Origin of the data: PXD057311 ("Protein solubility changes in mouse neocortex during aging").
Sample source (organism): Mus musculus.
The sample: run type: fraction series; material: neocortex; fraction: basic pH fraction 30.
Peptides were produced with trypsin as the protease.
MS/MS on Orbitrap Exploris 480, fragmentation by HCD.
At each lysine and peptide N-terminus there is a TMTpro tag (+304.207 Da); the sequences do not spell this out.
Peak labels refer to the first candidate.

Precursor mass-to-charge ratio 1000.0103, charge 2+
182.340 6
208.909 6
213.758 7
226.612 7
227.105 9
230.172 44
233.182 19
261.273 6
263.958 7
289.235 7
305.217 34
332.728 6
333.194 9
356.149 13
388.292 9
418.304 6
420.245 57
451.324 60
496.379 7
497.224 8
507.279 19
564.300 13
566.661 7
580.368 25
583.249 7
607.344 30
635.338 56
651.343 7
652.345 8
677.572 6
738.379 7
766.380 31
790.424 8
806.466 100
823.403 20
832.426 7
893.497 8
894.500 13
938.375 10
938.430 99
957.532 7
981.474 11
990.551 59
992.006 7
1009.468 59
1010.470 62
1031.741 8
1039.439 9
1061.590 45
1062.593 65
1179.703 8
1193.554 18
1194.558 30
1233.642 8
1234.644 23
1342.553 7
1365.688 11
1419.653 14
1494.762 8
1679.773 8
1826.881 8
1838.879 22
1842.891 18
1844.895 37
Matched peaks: 451.32 -> y1 +K | 580.37 -> y2 +E | 806.47 -> y4 +PE | 893.50 -> y5 +S | 990.55 -> y6 +P | 1061.59 -> y7 +A | 1233.64 -> y9 +GD | 420.25 -> b1 +D | 507.28 -> b2 +S | 564.30 -> b3 +G | 635.34 -> b4 +A | 766.38 -> b5 +M | 823.40 -> b6 +G | 938.43 -> b7 +D | 1009.47 -> b8 +A | 1193.55 -> b10 +PS | 1419.65 -> b12 +PE | 607.34 -> a4 | 738.38 -> a5 | 981.47 -> a8 | 227.11 -> int. PE | 356.15 -> int. PEE | 305.22 -> tag ion | 1010.47 -> b8 13C
Proposed peptide: DSGAMGDAPSPEEK
ID confidence: almost certain
Mods: only the fixed ones; Elemental formula: C71[13C]14H137N17[15N]4O31S; Monoisotopic mass: 1997.9861 Da; Precursor mass error: +10.0 ppm; Matched intensity: 63%; Cleavages seen: 12 of 13; Taxon: Mus musculus; Order taken from the database: P11-E12